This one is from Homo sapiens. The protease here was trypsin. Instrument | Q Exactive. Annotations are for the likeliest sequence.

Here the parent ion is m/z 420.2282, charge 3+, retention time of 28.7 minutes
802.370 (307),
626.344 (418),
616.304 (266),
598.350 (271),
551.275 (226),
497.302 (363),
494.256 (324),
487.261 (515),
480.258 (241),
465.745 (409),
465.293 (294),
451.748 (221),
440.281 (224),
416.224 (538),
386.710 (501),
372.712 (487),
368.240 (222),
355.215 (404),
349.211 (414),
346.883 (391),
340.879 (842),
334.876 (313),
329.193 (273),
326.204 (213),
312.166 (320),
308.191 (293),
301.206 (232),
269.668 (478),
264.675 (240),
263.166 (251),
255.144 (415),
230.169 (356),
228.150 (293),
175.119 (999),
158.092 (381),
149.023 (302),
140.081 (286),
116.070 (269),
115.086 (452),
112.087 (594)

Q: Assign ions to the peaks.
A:
y1 175.12
y3 329.19
y4 416.22
y5 487.26
y6 616.30
y8 802.37
b1 301.21
b5(2+) 386.71
b7(2+) 465.75
b8(2+) 494.26
y1-NH3 158.09
y2-NH3 255.14
y3-NH3 312.17
b2-NH3 440.28
b3-NH3 497.30
b4-NH3 626.34
imm R-NH3 112.09
whole tag 230.17

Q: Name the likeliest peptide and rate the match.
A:
#1 (tmt)-ARGEEASGPR - 99%

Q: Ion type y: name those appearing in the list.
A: y1, y3, y4, y5, y6 and y8.

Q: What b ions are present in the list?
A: b1, b5, b7 and b8.

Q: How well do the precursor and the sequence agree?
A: We calculate m/z 420.2282, so the error is -0.1 ppm.